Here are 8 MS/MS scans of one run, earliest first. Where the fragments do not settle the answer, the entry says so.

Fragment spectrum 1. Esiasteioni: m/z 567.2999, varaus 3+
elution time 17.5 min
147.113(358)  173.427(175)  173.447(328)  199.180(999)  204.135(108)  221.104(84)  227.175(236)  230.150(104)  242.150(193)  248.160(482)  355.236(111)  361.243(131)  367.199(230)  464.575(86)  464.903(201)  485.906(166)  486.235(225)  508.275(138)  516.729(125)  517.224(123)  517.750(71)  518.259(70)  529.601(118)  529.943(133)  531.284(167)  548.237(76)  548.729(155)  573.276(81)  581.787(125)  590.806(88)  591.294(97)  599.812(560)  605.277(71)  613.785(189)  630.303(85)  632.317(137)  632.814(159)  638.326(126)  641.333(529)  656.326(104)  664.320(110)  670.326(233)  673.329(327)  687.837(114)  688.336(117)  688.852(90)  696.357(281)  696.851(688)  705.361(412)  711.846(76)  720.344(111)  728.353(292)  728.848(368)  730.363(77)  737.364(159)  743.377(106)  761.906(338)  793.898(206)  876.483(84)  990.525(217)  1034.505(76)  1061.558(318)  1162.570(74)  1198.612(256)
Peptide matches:
1) ILQM[+15.9949]HANTREEITK - almost certain
Bonds covered: 10 of 13; Organism: Clostridioides difficile; Residues whose order the peaks leave open: T8-E11
Peak labels:
ion	m/z
y1	147.113
a2	199.180
b2	227.175
y2-H2O	230.150
internal LQ	242.150
y2	248.160
b3	355.236
y3	361.243
y13^3	529.601
y9^2	531.284
y10-H2O^2	590.806
y10-NH3^2	591.294
y10^2	599.812
y11-CH4SO^2	641.333
y11-H2O^2	664.320
b11^2	670.326
y11^2	673.329
y12-CH4SO^2	705.361
y12-H2O^2	728.353
y12-NH3^2	728.848
y12^2	737.364
y13-CH4SO^2	761.906
y13^2	793.898
y7	876.483
y8	990.525
y9	1061.558
y10	1198.612

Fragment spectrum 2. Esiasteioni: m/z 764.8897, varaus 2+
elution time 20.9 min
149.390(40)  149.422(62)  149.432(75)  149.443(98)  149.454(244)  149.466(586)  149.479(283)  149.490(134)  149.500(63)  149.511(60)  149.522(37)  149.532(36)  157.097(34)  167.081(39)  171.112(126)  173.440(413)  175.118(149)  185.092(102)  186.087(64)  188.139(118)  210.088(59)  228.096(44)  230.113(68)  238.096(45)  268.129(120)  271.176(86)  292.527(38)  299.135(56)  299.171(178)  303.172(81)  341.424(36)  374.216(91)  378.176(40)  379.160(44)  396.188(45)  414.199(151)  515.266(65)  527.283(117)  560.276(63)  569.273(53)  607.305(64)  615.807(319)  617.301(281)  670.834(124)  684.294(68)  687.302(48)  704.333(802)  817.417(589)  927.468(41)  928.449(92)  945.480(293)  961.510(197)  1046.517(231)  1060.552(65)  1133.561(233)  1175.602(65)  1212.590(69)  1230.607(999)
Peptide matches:
1) LGQPSTQLSGGEAQR - almost certain
Bonds covered: 12 of 14; Organism: Clostridioides difficile; Residues whose order the peaks leave open: L1-G2, G11-E12
Peak labels:
ion	m/z
internal PS-CO	157.097
internal PS-H2O	167.081
b2	171.112
y1	175.118
internal PS	185.092
internal GQ	186.087
internal TQ	230.113
a3	271.176
b3	299.171
y2	303.172
y3	374.216
internal QPST	414.199
internal PSTQL	527.283
y5	560.276
y12-NH3^2	607.305
y12^2	615.807
y6	617.301
y13-H2O^2	670.834
y7-NH3	687.302
y7	704.333
y8	817.417
y9-H2O	927.468
y9-NH3	928.449
y9	945.480
y10	1046.517
y11	1133.561
y12-H2O	1212.590
y12	1230.607

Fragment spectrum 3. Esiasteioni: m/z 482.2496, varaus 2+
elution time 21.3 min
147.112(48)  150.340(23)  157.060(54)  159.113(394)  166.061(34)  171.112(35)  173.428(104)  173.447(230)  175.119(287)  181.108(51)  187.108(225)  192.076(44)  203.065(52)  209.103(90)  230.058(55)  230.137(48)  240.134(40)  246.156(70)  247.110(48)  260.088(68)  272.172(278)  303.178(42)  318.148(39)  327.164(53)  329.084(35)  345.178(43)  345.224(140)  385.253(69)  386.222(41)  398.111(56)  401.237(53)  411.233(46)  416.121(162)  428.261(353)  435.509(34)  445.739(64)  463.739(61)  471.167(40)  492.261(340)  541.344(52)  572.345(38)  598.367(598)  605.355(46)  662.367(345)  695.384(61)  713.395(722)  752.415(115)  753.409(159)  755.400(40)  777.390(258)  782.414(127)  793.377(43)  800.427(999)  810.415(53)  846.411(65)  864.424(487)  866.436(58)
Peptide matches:
1) VSDGIM[+15.9949]VAR - almost certain
Bonds covered: 8 of 8; Organism: Clostridioides difficile; Residues whose order the peaks leave open: none
Peak labels:
ion	m/z
a2	159.113
y1	175.119
b2	187.108
y2	246.156
internal SDG	260.088
y5^2	303.178
internal GIM[+15.9949]	318.148
y3	345.224
y4-CH4SO	428.261
y4	492.261
y5-CH4SO	541.344
y6-CH4SO	598.367
y6	662.367
y7-CH4SO	713.395
y7	777.390
y8-CH4SO	800.427
y8-H2O	846.411
y8	864.424

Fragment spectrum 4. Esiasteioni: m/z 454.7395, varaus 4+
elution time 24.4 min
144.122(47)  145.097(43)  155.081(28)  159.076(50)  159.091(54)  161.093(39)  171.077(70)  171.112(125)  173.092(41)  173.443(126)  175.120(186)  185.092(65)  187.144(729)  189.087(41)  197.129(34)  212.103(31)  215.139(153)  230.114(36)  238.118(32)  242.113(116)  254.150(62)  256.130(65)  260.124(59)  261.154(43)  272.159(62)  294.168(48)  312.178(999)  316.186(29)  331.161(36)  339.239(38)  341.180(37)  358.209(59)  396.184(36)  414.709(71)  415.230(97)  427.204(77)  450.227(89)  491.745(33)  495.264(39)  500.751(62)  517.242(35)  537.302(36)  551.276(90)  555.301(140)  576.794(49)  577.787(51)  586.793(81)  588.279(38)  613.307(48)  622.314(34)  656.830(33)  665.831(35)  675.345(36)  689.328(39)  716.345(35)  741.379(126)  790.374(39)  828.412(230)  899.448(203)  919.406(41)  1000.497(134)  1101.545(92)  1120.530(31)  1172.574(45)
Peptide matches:
1) GITITSAATTASWKDHR - almost certain
Bonds covered: 15 of 16; Organism: Clostridioides difficile; Residues whose order the peaks leave open: G1-I2
Peak labels:
ion	m/z
internal AT-CO	145.097
internal AT-H2O	155.081
internal SA	159.076
imm. W	159.091
internal TS-CO	161.093
internal TS-H2O	171.077
b2	171.112
internal AT	173.092
y1	175.120
internal IT-CO	187.144
internal TS	189.087
internal IT-H2O	197.129
internal SAA-H2O	212.103
internal IT	215.139
internal SAA	230.114
internal TSA-H2O	242.113
b3-H2O	254.150
internal TSA	260.124
b3	272.159
y2-H2O	294.168
y2	312.178
internal TIT	316.186
internal TSAA	331.161
y6^2	414.709
y3	427.204
y7^2	450.227
y8-H2O^2	491.745
y8^2	500.751
internal SWKD	517.242
y9^2	551.276
y4	555.301
y10-H2O^2	577.787
y10^2	586.793
y11-H2O^2	613.307
y11^2	622.314
y12-H2O^2	656.830
y12^2	665.831
y13^2	716.345
y5	741.379
y6	828.412
y7	899.448
y8	1000.497
y9	1101.545
y10	1172.574

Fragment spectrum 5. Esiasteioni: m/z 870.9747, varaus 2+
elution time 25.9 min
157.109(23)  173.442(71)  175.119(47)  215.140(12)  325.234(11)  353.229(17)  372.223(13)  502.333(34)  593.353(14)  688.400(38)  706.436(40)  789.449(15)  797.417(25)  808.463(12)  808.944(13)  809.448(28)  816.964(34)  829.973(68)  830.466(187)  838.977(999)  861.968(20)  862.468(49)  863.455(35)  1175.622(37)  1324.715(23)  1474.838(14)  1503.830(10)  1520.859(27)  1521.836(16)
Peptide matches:
1) RPVPGNIAM[+15.9949]TGEITLR - highly likely
Bonds covered: 5 of 15; Organism: Clostridioides difficile; Residues whose order the peaks leave open: R1-V3, P4-M9, G11-E12, I13-L15
Peak labels:
ion	m/z
y1-H2O	157.109
y1	175.119
a3	325.234
b3	353.229
y3-NH3	372.223
y4	502.333
y6	688.400
y7	789.449
prec-CH4SO^2	838.977
prec-H2O^2	861.968
prec-NH3^2	862.468
b12-CH4SO	1175.622
y13-CH4SO	1324.715

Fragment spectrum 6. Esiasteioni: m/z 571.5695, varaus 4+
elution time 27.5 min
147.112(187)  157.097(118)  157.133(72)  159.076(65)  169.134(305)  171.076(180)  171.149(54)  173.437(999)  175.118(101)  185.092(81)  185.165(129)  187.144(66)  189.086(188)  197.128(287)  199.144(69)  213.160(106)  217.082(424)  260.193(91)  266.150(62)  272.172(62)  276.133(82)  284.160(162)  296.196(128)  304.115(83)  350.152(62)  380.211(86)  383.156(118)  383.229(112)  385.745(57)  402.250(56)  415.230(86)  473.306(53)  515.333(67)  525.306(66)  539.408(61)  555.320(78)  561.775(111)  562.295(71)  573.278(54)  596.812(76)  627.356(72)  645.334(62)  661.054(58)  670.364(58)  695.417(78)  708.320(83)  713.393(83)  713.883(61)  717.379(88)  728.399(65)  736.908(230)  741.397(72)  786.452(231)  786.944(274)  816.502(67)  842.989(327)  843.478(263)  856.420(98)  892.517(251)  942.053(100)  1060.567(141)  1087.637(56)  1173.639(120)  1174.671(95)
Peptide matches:
1) TDSPVVLVGNKLDESQKNVLK - about even
2) TDSPVVIVGNKLDESQKNVLK - about even
Leucine and isoleucine cannot be told apart here.
Peak labels for the first candidate:
ion	m/z
y1	147.112
a2	189.086
b2	217.082
y2	260.193
internal SPV-H2O	266.150
internal SPV	284.160
internal PVV	296.196
b3	304.115
b4-H2O	383.156
internal SPVV	383.229
y4	473.306
y13-NH3^2	728.399
y13^2	736.908
y14^2	786.452
y7	816.502
y15^2	842.989
y16^2	892.517
y17^2	942.053
y9	1060.567
y10	1173.639

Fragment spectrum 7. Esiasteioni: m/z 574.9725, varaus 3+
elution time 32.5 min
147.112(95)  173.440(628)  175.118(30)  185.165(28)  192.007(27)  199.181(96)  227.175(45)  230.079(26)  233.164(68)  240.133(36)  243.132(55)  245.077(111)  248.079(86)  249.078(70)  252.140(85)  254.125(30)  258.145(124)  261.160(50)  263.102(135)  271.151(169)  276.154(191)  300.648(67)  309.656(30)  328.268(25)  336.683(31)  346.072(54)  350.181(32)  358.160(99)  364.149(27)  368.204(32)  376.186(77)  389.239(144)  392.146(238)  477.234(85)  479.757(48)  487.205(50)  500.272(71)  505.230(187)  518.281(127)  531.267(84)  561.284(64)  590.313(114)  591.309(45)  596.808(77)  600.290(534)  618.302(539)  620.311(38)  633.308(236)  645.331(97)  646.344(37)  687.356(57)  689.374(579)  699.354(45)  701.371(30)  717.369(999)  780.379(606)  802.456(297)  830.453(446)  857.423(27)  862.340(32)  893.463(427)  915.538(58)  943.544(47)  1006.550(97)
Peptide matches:
1) RNPYSVILFDEIEK - almost certain
Bonds covered: 12 of 13; Organism: Clostridioides difficile; Residues whose order the peaks leave open: R1-N2
Peak labels:
ion	m/z
y1	147.112
internal IL-CO	199.181
internal IL	227.175
internal LF-CO	233.164
internal EI	243.132
internal DE	245.077
b2-NH3	254.125
y2-H2O	258.145
internal LF	261.160
internal FD	263.102
b2	271.151
y2	276.154
b5-H2O^2	300.648
b5^2	309.656
b6-H2O^2	350.181
internal DEI	358.160
b3	368.204
internal LFD	376.186
y3	389.239
internal FDE	392.146
internal DEIE	487.205
y4-H2O	500.272
internal LFDE	505.230
y4	518.281
b4	531.267
b5-H2O	600.290
b5	618.302
y5	633.308
a6	689.374
b6-H2O	699.354
b6	717.369
y6	780.379
a7	802.456
b7	830.453
y7	893.463
a8	915.538
b8	943.544
y8	1006.550

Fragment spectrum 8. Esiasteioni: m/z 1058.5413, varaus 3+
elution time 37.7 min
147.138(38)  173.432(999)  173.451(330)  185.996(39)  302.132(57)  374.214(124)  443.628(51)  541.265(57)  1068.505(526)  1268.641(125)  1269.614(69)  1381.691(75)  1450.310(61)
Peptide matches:
1) LKSDAESYLGQTVTEAVITVPAYFTDAQR - about even
Peak labels:
ion	m/z
internal TEA	302.132
y3	374.214
y9	1068.505
y11	1268.641
y12	1381.691

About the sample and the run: Sample organism: Clostridioides difficile 630. RNA-binding proteins of Clostridium difficile strain 630 were captured from cell lysate with biotinylated bait RNAs on streptavidin beads and identified by mass spectrometry. Conditions of this sample: strain: 630; material: cell lysate; extract: RNA-bait pull-down eluate (streptavidin beads). Digested with trypsin. MS instrument: Orbitrap Fusion | fragmentation: HCD.